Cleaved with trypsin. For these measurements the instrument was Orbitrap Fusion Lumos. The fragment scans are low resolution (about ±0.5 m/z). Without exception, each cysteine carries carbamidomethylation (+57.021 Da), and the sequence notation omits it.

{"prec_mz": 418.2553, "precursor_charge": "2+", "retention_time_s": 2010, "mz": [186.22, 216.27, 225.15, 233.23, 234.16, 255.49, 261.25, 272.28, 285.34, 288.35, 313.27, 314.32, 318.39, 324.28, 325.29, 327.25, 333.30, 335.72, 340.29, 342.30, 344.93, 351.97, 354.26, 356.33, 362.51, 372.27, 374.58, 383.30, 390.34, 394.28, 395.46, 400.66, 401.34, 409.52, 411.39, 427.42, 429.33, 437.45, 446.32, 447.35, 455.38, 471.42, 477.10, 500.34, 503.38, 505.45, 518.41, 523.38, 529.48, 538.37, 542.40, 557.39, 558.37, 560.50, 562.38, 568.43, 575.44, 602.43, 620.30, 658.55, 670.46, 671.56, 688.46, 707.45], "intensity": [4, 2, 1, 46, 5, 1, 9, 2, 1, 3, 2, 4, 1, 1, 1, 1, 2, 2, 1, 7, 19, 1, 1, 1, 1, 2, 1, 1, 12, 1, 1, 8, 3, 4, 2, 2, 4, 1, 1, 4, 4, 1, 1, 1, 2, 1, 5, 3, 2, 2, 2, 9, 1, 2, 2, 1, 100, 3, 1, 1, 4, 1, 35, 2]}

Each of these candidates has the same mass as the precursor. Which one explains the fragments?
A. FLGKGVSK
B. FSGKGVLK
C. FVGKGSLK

Choice A, FLGKGVSK.

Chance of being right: 99%
Annotation:
- 233.23: a2
- 261.25: b2
- 288.35: y6(2+)
- 333.30: y3
- 344.93: y7(2+)
- 390.34: y4
- 409.52: prec-H2O(2+)
- 429.33: b4-NH3
- 518.41: y5
- 557.39: y6-H2O
- 575.44: y6
- 602.43: b6
- 670.46: y7-H2O
- 671.56: y7-H2O+i
- 688.46: y7